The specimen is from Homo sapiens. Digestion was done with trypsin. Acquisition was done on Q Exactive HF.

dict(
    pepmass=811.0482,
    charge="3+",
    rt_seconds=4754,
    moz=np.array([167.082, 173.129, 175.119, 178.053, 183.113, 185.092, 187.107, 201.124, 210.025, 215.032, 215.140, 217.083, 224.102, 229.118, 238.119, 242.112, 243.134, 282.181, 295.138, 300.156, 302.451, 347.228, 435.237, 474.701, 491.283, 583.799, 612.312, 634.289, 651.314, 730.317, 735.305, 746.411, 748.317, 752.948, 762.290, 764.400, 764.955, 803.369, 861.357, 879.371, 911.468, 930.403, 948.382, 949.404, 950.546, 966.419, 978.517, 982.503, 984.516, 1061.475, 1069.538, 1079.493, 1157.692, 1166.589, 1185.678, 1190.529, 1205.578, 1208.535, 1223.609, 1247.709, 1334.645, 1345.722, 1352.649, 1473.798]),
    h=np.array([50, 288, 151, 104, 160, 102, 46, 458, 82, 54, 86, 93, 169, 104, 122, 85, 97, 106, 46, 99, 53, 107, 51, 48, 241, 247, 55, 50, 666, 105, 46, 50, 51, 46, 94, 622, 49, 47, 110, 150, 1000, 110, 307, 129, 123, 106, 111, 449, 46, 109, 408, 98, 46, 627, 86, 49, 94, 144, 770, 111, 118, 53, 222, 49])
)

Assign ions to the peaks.
PS-H2O internal: 167.082
a2: 173.129
b2-H2O: 183.113
PS internal: 185.092
VS internal: 187.107
b2: 201.124
LE-CO internal: 215.140
GPS-H2O internal: 224.102
GPS internal: 242.112
LE internal: 243.134
b3-H2O: 282.181
LEG internal: 300.156
y3: 347.228
y5: 491.283
y11++: 583.799
y12++: 612.312
b6: 634.289
y6: 651.314
b8-H2O: 730.317
y7: 764.400
b9-H2O: 861.357
b9: 879.371
y8: 911.468
y9: 982.503
b11-H2O: 1061.475
y10: 1069.538
b11: 1079.493
y11: 1166.589
b12-H2O: 1190.529
b12: 1208.535
y12: 1223.609
y13-H2O: 1334.645
y13: 1352.649

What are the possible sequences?
VTVSC[+57.0215]SGGMSLEGPSAFLC[+57.0215]GSSLK (99%)

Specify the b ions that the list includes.
b2, b6, b9, b11 and b12.

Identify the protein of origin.
Complement component C7 (C7, P10643), residues 655 to 678.

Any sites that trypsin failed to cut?
There are none.

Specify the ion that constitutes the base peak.
It is y8 at m/z 911.468: the last 8 residues (FLCGSSLK), charge 1+.